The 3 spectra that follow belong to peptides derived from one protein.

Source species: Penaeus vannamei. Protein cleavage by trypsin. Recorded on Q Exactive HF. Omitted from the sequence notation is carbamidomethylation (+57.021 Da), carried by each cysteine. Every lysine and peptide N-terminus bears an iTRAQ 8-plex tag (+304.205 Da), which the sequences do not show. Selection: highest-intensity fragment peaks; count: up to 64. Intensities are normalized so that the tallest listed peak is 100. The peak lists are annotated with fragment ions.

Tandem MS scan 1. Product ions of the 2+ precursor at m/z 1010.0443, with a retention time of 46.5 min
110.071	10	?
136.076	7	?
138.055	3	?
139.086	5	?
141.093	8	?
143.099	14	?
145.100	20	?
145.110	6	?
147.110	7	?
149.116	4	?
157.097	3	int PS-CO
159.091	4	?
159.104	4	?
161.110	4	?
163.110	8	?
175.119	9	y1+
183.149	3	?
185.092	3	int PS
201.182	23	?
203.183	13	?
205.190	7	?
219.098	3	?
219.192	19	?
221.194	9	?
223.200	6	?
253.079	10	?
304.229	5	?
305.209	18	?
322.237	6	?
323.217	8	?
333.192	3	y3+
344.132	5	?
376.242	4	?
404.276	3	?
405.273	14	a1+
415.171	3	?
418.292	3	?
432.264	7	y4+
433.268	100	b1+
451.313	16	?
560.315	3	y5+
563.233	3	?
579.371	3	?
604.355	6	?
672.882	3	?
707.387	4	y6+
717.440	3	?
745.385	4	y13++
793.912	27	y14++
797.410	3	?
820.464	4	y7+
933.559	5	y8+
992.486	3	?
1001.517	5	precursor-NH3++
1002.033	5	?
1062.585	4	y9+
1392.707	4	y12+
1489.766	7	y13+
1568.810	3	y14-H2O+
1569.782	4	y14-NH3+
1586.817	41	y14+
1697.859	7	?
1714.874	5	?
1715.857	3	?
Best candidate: QPPSNEELLFQVASR
Confidence: near certain

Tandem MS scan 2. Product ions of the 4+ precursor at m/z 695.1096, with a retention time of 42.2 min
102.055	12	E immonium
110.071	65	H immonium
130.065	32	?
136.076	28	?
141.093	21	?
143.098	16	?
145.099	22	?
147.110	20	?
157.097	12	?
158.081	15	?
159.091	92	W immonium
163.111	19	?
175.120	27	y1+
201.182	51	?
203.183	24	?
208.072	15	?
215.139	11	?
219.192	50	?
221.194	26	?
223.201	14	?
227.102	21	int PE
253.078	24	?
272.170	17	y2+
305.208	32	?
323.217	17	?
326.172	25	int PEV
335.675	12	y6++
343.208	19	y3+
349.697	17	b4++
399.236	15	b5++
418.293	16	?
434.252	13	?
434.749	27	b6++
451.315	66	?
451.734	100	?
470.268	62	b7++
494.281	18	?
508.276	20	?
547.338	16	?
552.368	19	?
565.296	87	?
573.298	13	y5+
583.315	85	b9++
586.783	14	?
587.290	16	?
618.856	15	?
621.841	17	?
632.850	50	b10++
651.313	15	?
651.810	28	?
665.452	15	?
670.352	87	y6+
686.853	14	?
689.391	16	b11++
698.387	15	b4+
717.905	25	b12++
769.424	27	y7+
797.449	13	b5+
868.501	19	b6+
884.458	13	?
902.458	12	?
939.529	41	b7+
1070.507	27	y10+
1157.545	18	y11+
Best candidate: GQAHVAAPEVLGWSGEDVPTEAPR
Confidence: near certain

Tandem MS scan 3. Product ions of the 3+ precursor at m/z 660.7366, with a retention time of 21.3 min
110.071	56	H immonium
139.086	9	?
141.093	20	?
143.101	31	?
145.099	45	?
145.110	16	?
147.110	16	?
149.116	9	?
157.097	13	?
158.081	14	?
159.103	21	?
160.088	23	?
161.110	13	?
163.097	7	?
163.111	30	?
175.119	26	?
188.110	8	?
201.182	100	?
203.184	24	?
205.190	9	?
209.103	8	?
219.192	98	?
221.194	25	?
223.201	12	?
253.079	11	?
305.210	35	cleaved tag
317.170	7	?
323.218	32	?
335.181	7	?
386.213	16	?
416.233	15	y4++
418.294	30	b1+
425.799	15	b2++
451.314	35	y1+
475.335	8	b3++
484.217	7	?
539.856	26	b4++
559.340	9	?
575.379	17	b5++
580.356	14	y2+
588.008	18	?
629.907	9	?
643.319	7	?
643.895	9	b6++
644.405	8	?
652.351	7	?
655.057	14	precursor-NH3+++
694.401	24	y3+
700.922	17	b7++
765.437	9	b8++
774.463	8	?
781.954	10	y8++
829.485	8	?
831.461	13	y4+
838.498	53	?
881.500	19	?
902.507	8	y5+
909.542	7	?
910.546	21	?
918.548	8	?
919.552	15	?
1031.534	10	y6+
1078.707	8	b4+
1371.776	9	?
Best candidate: IKVEAHNEK
Confidence: near certain

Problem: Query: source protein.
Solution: Neuroglian (C7M84_016522, A0A3R7PG69).

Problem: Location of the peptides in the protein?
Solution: QPPSNEELLFQVASR (29-43), IKVEAHNEK (788-796), GQAHVAAPEVLGWSGEDVPTEAPR (797-820).

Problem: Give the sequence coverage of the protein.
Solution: covered=48; length=1253 residues; coverage=4%